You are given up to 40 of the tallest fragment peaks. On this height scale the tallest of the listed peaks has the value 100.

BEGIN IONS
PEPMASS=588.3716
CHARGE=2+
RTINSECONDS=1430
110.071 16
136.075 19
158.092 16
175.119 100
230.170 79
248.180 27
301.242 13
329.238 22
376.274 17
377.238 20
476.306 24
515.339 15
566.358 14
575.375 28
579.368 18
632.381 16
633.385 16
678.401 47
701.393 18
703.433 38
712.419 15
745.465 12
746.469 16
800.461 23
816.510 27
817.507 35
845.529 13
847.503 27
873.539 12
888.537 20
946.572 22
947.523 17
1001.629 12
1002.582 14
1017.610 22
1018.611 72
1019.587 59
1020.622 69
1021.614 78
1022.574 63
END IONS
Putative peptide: (+229.16)-VSVYPIIR [0.98]
Monoisotopic mass: 1174.7277 Da
Precursor mass error: +0.8 ppm
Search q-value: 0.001
Species: Chaetomium thermophilum
Order not shown by the fragments: S2-V3, P5-I6
Identified fragments:
imm. Y: 136.075
y1-NH3+: 158.092
y1+: 175.119
intact tag: 230.170
a1+: 301.242
b1+: 329.238
b3+: 515.339
parent-H2O++: 579.368
b4+: 678.401
y7+: 847.503
b6+: 888.537
b7+: 1001.629

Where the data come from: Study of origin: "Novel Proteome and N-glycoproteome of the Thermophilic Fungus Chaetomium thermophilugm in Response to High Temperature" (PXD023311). Organism(s): Thermochaetoides thermophila. Conditions of this sample: strain: CGMCC 3.17990; material: mycelium; medium: CCM medium; time: 3 days growth; temperature: 30, 50 and 55 °C mixed in one TMT set; fraction: 16. The digest was prepared with trypsin. Data were collected with HCD fragmentation on Q Exactive Plus.